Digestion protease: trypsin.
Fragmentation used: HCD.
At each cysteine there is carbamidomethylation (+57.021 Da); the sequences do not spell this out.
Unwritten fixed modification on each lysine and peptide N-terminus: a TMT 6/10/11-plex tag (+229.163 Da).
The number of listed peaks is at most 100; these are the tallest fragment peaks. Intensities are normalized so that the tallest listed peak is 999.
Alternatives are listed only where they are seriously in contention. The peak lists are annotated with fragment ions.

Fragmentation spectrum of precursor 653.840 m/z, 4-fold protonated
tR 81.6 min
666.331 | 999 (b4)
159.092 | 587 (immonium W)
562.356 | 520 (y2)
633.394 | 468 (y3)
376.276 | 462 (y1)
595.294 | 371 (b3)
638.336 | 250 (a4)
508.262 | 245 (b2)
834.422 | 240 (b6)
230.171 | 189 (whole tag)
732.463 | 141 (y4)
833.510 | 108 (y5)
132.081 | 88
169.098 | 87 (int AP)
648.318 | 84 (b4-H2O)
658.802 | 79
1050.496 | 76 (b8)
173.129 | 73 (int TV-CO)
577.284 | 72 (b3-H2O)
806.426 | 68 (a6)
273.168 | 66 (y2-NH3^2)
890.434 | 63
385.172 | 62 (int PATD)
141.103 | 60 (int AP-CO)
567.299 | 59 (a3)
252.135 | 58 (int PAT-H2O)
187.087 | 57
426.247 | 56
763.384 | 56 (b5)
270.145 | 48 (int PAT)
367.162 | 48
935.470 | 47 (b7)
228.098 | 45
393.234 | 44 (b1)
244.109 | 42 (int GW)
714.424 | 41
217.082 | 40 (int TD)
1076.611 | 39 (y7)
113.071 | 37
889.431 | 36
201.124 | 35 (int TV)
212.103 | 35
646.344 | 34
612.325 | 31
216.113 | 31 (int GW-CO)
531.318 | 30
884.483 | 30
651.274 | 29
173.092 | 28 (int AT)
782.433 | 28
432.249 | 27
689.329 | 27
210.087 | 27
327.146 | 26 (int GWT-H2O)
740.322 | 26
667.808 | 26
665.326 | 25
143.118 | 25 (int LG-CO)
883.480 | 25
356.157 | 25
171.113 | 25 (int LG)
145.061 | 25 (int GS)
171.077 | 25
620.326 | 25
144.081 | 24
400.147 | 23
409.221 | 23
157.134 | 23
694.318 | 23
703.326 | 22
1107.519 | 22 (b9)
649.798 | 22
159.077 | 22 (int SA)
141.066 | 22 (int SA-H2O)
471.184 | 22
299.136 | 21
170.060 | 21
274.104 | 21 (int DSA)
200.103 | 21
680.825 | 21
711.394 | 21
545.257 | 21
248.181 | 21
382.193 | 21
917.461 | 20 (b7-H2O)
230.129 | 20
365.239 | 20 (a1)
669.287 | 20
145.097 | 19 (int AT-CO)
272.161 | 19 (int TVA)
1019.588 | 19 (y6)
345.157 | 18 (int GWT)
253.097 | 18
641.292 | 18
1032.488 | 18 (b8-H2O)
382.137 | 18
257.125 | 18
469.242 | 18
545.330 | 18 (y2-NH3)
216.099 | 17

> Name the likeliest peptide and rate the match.
YDSAPATDGSGTALGWTVAWK, probability 0.99